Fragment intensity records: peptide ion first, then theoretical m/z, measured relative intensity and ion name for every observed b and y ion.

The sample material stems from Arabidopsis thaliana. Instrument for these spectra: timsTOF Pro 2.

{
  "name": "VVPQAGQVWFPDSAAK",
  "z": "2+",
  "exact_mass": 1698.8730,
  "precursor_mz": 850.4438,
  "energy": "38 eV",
  "peak_list": {"495.293": [50, "b5"], "588.299": [97, "y6"], "680.373": [97, "b7"], "735.367": [82, "y7"], "779.441": [9, "b8"], "921.446": [80, "y8"], "1020.515": [36, "y9"], "1112.589": [16, "b10"], "1148.573": [100, "y10"], "1205.595": [51, "y11"], "1276.632": [82, "y12"], "1404.691": [47, "y13"], "1501.743": [75, "y14"]}
}

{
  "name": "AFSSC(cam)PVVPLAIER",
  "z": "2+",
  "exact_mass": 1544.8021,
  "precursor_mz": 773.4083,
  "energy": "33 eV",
  "peak_list": {"219.113": [73, "b2"], "306.145": [100, "b3"], "417.246": [50, "y3"], "553.208": [27, "b5"], "601.367": [53, "y5"], "698.420": [58, "y6"], "749.329": [32, "b7"], "797.488": [30, "y7"], "848.397": [34, "b8"], "896.556": [13, "y8"], "993.609": [44, "y9"], "1153.640": [24, "y10"], "1240.672": [36, "y11"], "1327.704": [28, "y12"]}
}

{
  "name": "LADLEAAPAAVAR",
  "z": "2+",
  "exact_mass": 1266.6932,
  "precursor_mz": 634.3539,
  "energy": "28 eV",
  "peak_list": {"300.155": [29, "b3"], "413.239": [28, "b4"], "416.262": [32, "y4"], "542.282": [36, "b5"], "584.352": [82, "y6"], "613.319": [40, "b6"], "655.389": [24, "y7"], "684.356": [30, "b7"], "726.426": [100, "y8"], "781.409": [27, "b8"], "852.446": [8, "b9"], "855.468": [29, "y9"], "968.552": [41, "y10"], "1022.552": [24, "b11"], "1083.579": [21, "y11"]}
}